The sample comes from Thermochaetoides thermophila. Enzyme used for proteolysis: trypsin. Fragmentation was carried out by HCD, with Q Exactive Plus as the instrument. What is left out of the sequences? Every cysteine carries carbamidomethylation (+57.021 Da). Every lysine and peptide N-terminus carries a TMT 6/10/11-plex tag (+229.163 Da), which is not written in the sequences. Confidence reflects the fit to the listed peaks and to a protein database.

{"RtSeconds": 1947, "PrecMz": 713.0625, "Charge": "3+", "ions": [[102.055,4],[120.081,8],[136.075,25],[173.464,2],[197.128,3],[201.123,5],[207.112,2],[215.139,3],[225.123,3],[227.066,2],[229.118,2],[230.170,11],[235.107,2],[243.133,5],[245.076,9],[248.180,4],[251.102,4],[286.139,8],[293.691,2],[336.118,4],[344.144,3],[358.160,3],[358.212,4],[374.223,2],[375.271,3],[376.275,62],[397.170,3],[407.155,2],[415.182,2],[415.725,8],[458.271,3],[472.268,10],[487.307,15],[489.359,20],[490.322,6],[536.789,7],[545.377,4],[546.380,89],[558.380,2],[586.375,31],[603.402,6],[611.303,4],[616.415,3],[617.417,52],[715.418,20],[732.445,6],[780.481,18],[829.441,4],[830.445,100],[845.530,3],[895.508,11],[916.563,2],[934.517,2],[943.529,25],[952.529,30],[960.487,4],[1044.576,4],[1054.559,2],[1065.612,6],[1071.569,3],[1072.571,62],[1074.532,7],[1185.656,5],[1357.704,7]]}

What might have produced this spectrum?
1) GSLVEDIEIGDYAGIK (confidence 0.99)

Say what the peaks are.
102.055 is E immonium, 136.075 is Y immonium, 201.123 is internal SL, 207.112 is internal YA-CO, 215.139 is internal IE-CO, 225.123 is internal IE-H2O, 227.066 is internal ED-H2O, 229.118 is internal VE, 230.170 is tag ion, 235.107 is internal YA, 243.133 is internal IE, 245.076 is internal ED, 286.139 is internal IGD, 336.118 is internal GDY, 344.144 is internal VED, 358.160 is internal EDI, 374.223 is b2+, 376.275 is y1+, 407.155 is internal GDYA, 415.182 is internal EIGD, 487.307 is b3+, 489.359 is y2+, 546.380 is y3+, 558.380 is a4+, 586.375 is b4+, 617.417 is y4+, 715.418 is b5+, 780.481 is y5+, 830.445 is b6+, 895.508 is y6+, 934.517 is y7-H2O+, 943.529 is b7+, 952.529 is y7+, 1044.576 is a8+, 1054.559 is b8-H2O+, 1065.612 is y8+, 1072.571 is b8+, 1185.656 is b9+, 1357.704 is b11+